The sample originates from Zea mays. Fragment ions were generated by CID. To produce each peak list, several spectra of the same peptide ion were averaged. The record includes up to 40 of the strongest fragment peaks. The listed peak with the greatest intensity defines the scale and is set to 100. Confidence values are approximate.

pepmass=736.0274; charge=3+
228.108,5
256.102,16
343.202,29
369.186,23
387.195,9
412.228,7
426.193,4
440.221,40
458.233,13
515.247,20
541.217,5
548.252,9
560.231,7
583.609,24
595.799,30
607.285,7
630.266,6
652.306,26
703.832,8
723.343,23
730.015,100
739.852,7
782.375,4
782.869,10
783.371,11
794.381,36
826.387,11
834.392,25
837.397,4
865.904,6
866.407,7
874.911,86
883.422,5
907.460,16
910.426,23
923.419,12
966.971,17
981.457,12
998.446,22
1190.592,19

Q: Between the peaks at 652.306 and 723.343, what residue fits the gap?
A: The residue mass of alanine (A) is 71.037, which matches the gap of 71.037.

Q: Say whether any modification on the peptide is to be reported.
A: Yes, record oxidation on W1.

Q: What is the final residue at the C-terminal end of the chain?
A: R = arginine.

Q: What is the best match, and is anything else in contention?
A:
1. W[Oxidation]ALAPSSATDPWLAAHGDPAR: 99%

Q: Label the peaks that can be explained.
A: 730.015 (p-H2O^3), 874.911 (b17^2), 440.221 (b4-H2O), 794.381 (y8), 595.799 (y11^2), 343.202 (y3), 652.306 (y6), 723.343 (y7), 910.426 (y18^2), 369.186 (b3-H2O), 998.446 (b10-H2O), 515.247 (y5), 1190.592 (y11), 966.971 (y19^2), 256.102 (b2-H2O), 907.460 (y9), 458.233 (b4), 923.419 (b18-H2O^2), 826.387 (y16^2), 783.371 (y15^2 M+1), 782.869 (y15^2), 387.195 (b3), 703.832 (y13^2), 866.407 (b17-H2O^2 M+1), 607.285 (y18^3), 865.904 (b17-H2O^2), 883.422 (b9-H2O), 837.397 (b16-H2O^2), 782.375 (b8-H2O)